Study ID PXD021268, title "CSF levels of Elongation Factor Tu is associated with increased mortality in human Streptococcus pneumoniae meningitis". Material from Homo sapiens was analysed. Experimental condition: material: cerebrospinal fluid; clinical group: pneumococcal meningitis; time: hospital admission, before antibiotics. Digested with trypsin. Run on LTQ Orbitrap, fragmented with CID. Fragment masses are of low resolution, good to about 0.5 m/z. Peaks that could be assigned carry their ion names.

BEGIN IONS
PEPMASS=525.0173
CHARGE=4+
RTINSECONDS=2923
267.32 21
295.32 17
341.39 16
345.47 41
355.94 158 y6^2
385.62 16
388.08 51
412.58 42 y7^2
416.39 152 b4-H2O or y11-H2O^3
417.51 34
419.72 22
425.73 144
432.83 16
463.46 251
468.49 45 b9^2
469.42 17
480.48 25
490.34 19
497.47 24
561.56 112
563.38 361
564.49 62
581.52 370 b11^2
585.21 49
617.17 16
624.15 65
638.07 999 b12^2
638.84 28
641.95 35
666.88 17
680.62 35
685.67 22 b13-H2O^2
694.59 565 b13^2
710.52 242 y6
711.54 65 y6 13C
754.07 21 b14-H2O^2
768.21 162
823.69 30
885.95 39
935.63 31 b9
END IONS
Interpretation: ANFTSVVDTPEIIHAQQVK [strong]
Modifications: none; Calculated mass: 2096.0902 Da; Precursor error: -23.9 ppm; Share of listed intensity explained: 61%; Bond coverage: 4 of 18; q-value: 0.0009; From protein: Nebulin (NEB, P20929); Position in protein: 7759-7777; Organism: Homo sapiens